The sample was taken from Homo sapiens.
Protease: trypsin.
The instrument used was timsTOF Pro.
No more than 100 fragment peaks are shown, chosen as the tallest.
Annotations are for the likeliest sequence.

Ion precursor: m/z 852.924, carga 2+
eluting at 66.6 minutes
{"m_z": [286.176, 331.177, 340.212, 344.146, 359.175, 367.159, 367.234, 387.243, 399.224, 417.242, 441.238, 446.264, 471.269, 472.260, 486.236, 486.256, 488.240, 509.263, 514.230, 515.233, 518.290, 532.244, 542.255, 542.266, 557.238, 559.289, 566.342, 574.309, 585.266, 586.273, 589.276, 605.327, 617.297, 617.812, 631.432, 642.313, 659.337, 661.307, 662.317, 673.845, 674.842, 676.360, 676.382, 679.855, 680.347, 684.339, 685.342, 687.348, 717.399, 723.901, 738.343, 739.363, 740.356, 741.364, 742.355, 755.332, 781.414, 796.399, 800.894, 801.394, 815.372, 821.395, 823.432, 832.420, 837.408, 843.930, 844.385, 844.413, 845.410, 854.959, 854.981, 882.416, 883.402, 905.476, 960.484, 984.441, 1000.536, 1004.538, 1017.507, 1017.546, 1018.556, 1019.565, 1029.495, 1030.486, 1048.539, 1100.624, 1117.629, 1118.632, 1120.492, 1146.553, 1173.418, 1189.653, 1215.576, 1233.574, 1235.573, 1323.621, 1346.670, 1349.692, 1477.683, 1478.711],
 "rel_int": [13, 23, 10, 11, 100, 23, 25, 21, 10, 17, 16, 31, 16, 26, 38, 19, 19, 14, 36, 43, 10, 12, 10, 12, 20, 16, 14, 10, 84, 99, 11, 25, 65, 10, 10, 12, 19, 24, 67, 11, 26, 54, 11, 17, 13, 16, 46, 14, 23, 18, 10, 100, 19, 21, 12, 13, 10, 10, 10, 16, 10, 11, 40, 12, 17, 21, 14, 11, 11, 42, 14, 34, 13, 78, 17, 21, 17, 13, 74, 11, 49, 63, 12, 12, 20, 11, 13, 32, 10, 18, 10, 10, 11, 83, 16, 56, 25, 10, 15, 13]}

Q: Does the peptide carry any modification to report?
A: Negative.

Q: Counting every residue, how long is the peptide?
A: The peptide has 15 residues.

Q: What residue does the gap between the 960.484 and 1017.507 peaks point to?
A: The residue matching the gap of 57.023 is glycine (G), residue mass 57.021.

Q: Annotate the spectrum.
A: a3+ 331.18, b3+ 359.18, b4+ 472.26, y9++ 509.26, y4+ 518.29, b10-NH3++ 542.26, b5-NH3+ 542.27, b5+ 559.29, b11-H2O++ 585.27, y5+ 605.33, y11++ 617.30, y6-NH3+ 659.34, y12++ 673.85, y6+ 676.36, y13++ 739.36, y7+ 823.43, prec-H2O++ 843.93, prec-NH3++ 844.41, b8+ 882.42, y8+ 960.48, y9+ 1017.51, b9+ 1029.50, y10+ 1146.55, y11-H2O+ 1215.58, y11+ 1233.57, y12+ 1346.67, y13+ 1477.68

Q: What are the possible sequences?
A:
1) NLMISEGHFASETIR	99%

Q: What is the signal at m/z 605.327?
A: m/z 605.327 corresponds to y5+, i.e. the last 5 residues (SETIR), charge 1+.

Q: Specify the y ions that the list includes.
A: y4, y5, y6, y7, y8, y9, y10, y11, y12 and y13.

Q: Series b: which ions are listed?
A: b3, b4, b5, b8 and b9.